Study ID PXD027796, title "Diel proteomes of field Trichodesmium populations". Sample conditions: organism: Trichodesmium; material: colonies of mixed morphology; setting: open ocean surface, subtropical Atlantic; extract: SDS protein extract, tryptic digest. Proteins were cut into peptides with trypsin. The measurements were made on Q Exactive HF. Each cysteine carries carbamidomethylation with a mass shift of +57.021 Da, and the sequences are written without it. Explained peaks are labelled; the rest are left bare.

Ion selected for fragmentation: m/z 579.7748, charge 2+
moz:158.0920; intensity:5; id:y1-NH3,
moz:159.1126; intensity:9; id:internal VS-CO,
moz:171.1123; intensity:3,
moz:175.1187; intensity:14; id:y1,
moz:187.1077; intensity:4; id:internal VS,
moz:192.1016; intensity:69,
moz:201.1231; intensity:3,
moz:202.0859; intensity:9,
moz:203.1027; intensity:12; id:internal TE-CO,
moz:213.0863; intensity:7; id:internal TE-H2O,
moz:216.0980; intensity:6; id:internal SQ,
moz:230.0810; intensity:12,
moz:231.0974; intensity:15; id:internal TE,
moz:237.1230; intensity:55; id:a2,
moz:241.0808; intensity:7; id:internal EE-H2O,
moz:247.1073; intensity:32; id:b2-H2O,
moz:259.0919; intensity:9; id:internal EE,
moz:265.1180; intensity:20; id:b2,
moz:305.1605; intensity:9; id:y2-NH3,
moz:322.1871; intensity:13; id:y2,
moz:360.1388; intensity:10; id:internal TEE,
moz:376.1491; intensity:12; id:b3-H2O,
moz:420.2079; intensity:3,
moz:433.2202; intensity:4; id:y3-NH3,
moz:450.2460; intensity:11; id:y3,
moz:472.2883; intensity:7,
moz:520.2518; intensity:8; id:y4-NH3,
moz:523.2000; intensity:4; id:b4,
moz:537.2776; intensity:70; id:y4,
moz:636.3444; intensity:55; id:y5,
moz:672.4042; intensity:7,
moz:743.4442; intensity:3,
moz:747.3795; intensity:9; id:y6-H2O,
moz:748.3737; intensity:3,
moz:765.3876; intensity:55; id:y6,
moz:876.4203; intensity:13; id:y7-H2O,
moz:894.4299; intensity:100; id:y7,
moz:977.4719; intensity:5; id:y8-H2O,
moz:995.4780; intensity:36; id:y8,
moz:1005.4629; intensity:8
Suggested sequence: YTEEVSQFR
Estimated confidence: 99%
PTMs: none; Elemental formula: C51H75N13O18; Precursor error: -0.2 ppm; Explained intensity: 83%; Bond coverage: 8 of 8; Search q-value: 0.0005; Measured neutral mass: 1157.535 Da; Stretches of unproven order: none